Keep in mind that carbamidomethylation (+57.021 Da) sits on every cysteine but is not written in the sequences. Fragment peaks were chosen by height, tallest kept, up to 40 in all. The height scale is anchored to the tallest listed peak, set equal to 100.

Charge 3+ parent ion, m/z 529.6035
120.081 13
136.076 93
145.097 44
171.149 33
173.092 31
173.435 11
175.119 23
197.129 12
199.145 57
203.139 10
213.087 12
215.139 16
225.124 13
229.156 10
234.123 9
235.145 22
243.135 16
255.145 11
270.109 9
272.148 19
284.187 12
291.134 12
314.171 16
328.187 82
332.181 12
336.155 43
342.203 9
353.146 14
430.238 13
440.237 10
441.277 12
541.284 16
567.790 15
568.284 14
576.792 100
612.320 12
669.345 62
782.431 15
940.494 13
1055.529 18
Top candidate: TAYVPN[+0.9840]GTIGATAGHR, very high, 98%
Mods: deamidation on N6
Formula: C68H107N21O23
Precursor mass error: +2.4 ppm
Share of listed intensity explained: 58%
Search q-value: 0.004
Observed mass: 1585.789 Da
Residues the ladder does not order: T1-A2, G7-T8, A13-H15
Fragment matches: {"136.08": "immonium Y", "145.10": "a2+", "173.09": "b2+", "175.12": "y1+", "197.13": "VP internal", "213.09": "PN[+0.9840] internal", "215.14": "TI internal", "270.11": "PN[+0.9840]G internal", "336.16": "b3+", "440.24": "y4+", "541.28": "y5+", "567.79": "y12-H2O++", "568.28": "y12-NH3++", "576.79": "y12++", "612.32": "y6+", "669.35": "y7+", "782.43": "y8+", "940.49": "y10+", "1055.53": "y11+"}

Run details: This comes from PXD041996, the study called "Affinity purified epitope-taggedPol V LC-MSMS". Sample from Arabidopsis thaliana. Conditions of this sample: strain: T87 cell line; material: cultured cells; genotype: stably expressing 3xFLAG-10xHis-NRPE1 and GFP; extract: anti-FLAG affinity purified Pol V complex; medium: JPL3 medium. Enzymatic digestion was performed using trypsin. These are HCD spectra acquired on Q Exactive.